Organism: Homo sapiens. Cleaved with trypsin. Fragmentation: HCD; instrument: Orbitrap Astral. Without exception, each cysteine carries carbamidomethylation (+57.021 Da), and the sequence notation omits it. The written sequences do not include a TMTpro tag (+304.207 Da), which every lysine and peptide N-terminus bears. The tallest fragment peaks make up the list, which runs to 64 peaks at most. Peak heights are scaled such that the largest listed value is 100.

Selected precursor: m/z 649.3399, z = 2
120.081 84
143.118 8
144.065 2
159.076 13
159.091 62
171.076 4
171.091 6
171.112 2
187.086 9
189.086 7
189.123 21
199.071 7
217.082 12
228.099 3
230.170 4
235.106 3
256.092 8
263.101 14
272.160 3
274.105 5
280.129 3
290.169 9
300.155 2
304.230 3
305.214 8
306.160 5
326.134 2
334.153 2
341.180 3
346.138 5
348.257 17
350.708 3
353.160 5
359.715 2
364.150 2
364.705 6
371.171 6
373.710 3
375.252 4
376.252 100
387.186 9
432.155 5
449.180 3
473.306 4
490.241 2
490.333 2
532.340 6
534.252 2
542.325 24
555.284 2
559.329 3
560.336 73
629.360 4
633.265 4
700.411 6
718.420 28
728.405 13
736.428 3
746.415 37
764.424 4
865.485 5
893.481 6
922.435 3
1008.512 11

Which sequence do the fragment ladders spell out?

Precursor record: m/z 649.3399 | charge 2+ | neutral mass 1296.665 Da.

Stepping through the y ions from the C-terminus, beginning from water plus a proton (19.018):
y2 189.123: +170.105 = a gap that fits A + V, or G + L/I (order open)
y3 290.169: +101.046 = T
y(n) 922.435: +632.266 = a stretch of undetermined residues
From the final y ion to the full peptide (MH+): 375.24 = A with the terminal +304.21

b ladder (N-terminus first), start = proton (1.007):
b1 376.252: +375.245 = A with the terminal +304.21
b2 473.306: +97.054 = P
b3 560.336: +87.030 = S
b4 746.415: +186.079 = W
b5 893.481: +147.066 = F
b6 1008.512: +115.031 = D
Remaining mass between the last b ion and MH+ - H2O: 271.15 = a stretch of undetermined residues

Together the steps give APSWFDT(170.105 Da), with each open stretch written as its mass.

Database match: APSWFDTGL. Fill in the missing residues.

170.105: GL, 170.106 by calculation
Whole peptide: calculated 1296.667 Da, measured 1296.665.

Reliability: 99%
Ions assigned: y2 (189.12), y3 (290.17), y8 (922.44), b1 (376.25), b2 (473.31), b3 (560.34), b4 (746.42), b5 (893.48), b6 (1008.51), y2-H2O (171.11), y3-H2O (272.16), y4-H2O (387.19), y5-H2O (534.25), b3-H2O (542.33), b4-H2O (728.41), a1 (348.26), a3 (532.34), a4 (718.42), a5 (865.49), int TG (159.08), int DT-CO (189.09), int DT-H2O (199.07), int DT (217.08), int FD-CO (235.11), int DTG-H2O (256.09), int FD (263.10), int DTG (274.11), int WF-CO (306.16), int WF (334.15), int FDT-H2O (346.14), int PSW-H2O (353.16), int FDT (364.15), int PSW (371.17), int WFD (449.18), int PSWFD (633.27), imm. F (120.08), imm. W (159.09), whole tag (305.21)